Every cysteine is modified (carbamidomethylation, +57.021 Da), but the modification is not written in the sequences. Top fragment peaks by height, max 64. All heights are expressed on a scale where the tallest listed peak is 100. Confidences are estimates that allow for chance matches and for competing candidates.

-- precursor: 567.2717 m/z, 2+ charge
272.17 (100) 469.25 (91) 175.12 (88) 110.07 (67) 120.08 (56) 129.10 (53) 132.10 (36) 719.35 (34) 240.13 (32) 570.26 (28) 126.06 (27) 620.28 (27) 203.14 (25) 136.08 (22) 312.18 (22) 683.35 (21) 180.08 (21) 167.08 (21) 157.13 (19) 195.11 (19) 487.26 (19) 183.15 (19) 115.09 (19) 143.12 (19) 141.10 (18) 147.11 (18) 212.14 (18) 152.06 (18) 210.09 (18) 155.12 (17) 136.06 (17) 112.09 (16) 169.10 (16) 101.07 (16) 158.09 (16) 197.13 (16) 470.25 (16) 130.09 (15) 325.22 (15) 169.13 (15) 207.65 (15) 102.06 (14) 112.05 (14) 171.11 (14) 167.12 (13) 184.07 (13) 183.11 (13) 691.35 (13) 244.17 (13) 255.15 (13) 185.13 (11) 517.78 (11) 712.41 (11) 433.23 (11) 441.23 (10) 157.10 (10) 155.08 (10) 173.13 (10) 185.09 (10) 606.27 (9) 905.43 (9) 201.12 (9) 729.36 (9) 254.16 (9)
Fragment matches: {"y1": 175.12, "y2": 312.18, "y3": 441.23, "y4": 570.26, "y5": 683.35, "b2": 171.11, "y1-NH3": 158.09, "y7-H3PO4++": 433.23, "b3-H3PO4": 240.13, "a2": 143.12, "Imm-E": 102.06, "Imm-H": 110.07, "Imm-R-NH3": 112.09}
Interpretation: LGS[+79.9663]LIEEHR [almost certain, 99%]
Mass error: +0.9 ppm; Share of listed intensity explained: 25%; Cleavages seen: 6 of 8; Neutral mass: 1132.529 Da

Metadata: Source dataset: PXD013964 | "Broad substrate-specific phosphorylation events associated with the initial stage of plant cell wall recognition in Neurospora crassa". Taxonomy: Neurospora crassa. Recorded for this sample: strain: FGSC 2489; genotype: wild type; medium: Vogel's salts, pre-grown on 2% sucrose; treatment: D-glucose; dose: 2 mM; time: 2 minute; extract: IMAC phosphopeptide enrichment. Acquisition was done on Q Exactive.